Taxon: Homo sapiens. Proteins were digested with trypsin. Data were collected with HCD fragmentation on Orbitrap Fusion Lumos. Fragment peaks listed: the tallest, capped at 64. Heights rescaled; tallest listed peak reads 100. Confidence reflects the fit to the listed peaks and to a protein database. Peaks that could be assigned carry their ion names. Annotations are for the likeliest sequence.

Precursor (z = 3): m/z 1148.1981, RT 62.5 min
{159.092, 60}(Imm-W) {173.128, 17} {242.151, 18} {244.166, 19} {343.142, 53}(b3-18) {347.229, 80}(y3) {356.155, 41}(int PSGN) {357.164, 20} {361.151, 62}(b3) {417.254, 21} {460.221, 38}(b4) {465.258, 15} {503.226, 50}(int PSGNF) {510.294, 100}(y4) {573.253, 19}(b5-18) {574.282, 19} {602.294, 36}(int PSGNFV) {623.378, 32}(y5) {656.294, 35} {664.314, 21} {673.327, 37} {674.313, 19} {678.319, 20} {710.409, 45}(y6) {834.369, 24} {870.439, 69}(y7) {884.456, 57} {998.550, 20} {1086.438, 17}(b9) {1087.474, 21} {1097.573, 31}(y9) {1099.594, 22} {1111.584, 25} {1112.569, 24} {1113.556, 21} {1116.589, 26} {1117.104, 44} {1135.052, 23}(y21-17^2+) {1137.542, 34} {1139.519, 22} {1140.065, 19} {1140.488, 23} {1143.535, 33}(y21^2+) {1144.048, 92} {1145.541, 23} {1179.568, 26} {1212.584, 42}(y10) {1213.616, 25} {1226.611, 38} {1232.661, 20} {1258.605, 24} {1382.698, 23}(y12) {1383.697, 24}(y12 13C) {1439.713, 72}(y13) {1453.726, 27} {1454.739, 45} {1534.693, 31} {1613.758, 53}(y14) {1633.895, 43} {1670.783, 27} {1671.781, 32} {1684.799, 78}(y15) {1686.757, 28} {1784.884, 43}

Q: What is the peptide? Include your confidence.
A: SSWVMTC[Carbamidomethyl]AYAPSGNFVAC[Propionamide]GGLDNIC[Carbamidomethyl]SIYSLK (strong)

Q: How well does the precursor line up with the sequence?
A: Using the theoretical m/z of 1148.1907, one obtains an error of +6.5 ppm.

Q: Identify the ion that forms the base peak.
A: The identity of the m/z 510.294 peak is y4: the last 4 residues (YSLK), charge 1+.